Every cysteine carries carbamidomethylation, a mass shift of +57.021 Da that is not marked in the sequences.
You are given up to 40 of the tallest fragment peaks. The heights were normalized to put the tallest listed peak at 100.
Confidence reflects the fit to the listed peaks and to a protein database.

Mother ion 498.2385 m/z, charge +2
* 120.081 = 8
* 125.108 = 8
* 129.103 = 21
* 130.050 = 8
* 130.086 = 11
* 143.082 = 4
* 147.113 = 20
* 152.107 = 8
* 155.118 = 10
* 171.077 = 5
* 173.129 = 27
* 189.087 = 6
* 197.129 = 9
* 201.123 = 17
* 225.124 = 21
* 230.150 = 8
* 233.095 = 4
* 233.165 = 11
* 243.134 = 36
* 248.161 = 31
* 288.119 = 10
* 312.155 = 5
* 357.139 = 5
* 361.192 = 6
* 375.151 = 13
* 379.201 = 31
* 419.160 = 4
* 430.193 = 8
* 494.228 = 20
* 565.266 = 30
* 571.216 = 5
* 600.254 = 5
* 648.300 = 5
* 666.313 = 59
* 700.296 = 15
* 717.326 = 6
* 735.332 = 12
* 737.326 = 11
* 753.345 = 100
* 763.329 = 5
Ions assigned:
129.103,y1-H2O
130.050,b1
130.086,y1-NH3
147.113,y1
171.077,internal ST-H2O
173.129,internal LS-CO
189.087,internal ST
201.123,internal LS
225.124,b2-H2O
230.150,y2-H2O
233.095,internal MT
243.134,b2
248.161,y2
288.119,internal TAD
312.155,b3-H2O
361.192,y3-H2O
375.151,internal STAD
379.201,y3
419.160,internal TADM
494.228,y4
565.266,y5
648.300,y6-H2O
666.313,y6
735.332,y7-H2O
753.345,y7
What it could be:
1) [Acetyl]-SLSTADMTK, 99%
Formula: C40H70N10O17S | Calculated mass: 994.4641 Da | Mass error: -1.7 ppm | Intensity explained: 81% | Protein: Cytosol aminopeptidase (LAP3, P28838) | Location: 26-34 | Taxon: Homo sapiens | Neutral mass: 994.462 Da | Residues whose order the peaks leave open: none

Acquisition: This sample is of Homo sapiens origin. Proteins were cut into peptides with trypsin. Fragmentation was done with HCD.